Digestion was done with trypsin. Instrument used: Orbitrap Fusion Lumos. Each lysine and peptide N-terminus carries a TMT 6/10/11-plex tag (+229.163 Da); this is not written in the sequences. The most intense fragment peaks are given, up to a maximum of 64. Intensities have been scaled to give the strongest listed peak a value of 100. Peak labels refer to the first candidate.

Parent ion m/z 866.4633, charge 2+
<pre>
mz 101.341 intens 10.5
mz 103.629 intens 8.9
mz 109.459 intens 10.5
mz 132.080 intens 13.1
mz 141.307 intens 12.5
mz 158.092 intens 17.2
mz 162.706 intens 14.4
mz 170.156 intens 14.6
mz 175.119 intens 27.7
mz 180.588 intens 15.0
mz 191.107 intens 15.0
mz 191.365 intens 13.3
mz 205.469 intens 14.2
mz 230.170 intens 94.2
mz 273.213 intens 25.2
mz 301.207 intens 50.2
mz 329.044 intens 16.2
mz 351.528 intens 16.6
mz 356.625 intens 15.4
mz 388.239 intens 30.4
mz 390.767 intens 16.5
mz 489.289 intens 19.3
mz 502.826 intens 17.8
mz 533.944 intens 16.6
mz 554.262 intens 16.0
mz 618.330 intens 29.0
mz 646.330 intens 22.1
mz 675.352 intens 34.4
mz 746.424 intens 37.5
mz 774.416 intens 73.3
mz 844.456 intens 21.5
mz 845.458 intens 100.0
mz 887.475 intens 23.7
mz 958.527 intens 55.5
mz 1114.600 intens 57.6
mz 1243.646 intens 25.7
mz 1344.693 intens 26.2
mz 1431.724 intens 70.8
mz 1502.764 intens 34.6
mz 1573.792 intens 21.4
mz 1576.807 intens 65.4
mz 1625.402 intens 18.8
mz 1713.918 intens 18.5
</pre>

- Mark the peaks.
  b7 (845.458), whole tag (230.170), b6 (774.416), y14 (1431.724), y11 (1114.600), b1 (301.207), a6 (746.424), b5 (675.352), b2 (388.239), b4 (618.330), y1 (175.119), y13 (1344.693), y12 (1243.646), a1 (273.213), y8 (887.475), y6 (646.330), b3 (489.289), y1-NH3 (158.092)

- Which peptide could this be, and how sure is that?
  ASTEGVAIQGQQGTR, probability 99%

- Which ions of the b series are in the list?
  b1, b2, b3, b4, b5, b6 and b7.

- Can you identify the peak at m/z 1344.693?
  For m/z 1344.693, the assignment is y13: the last 13 residues (TEGVAIQGQQGTR), charge 1+.